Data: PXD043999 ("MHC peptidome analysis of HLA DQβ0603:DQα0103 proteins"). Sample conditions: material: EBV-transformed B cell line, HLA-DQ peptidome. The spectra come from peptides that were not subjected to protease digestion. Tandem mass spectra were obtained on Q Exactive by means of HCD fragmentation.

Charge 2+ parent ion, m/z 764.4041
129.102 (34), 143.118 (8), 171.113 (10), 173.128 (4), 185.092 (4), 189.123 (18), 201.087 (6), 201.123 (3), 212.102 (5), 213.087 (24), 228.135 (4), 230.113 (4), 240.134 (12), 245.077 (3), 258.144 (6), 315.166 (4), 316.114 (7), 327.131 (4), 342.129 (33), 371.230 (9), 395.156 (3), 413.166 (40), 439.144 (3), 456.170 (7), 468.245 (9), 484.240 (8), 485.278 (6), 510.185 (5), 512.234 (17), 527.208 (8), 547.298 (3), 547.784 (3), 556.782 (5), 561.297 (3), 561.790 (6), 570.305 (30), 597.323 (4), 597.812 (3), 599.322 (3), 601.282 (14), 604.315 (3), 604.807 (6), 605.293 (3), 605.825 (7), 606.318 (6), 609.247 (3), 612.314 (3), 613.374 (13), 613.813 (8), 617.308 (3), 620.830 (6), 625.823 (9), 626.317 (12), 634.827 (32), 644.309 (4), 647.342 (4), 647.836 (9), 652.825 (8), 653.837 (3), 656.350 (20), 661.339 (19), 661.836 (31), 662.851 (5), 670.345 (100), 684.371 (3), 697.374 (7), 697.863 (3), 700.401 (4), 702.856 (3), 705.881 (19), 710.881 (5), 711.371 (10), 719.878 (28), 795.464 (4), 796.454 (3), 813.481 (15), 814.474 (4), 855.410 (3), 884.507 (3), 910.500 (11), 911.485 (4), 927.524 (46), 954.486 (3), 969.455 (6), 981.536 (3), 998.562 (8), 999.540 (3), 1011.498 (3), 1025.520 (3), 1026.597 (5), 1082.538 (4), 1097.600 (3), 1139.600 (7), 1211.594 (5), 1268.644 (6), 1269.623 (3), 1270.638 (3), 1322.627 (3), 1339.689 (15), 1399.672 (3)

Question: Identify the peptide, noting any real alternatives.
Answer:
- KELNKSINPDEAVA (confidence 99%)

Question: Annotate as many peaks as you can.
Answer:
m/z 171.113: y2-H2O+
m/z 173.128: internal-SI-CO
m/z 185.092: internal-PD-CO
m/z 189.123: y2+
m/z 201.087: internal-EA
m/z 201.123: internal-SI
m/z 212.102: internal-NP
m/z 213.087: internal-PD
m/z 228.135: internal-LN
m/z 240.134: b2-H2O+
m/z 245.077: internal-DE
m/z 258.144: b2+
m/z 315.166: internal-SIN
m/z 316.114: internal-DEA
m/z 327.131: internal-NPD
m/z 342.129: internal-PDE
m/z 371.230: b3+
m/z 413.166: internal-PDEA
m/z 456.170: internal-NPDE
m/z 468.245: b4-NH3+
m/z 512.234: internal-PDEAV
m/z 561.297: b10-H2O++
m/z 561.790: b10-NH3++
m/z 570.305: b10++
m/z 601.282: y6+
m/z 625.823: b11-H2O++
m/z 626.317: b11-NH3++
m/z 634.827: b11++
m/z 661.339: b12-H2O++
m/z 661.836: b12-NH3++
m/z 670.345: b12++
m/z 700.401: b6+
m/z 710.881: b13-H2O++
m/z 711.371: b13-NH3++
m/z 719.878: b13++
m/z 795.464: b7-H2O+
m/z 796.454: b7-NH3+
m/z 813.481: b7+
m/z 910.500: b8-NH3+
m/z 927.524: b8+
m/z 1025.520: y10-H2O+
m/z 1139.600: b10+
m/z 1268.644: b11+
m/z 1339.689: b12+

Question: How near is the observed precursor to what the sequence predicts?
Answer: The expected m/z is 764.4043, making the error -0.3 ppm.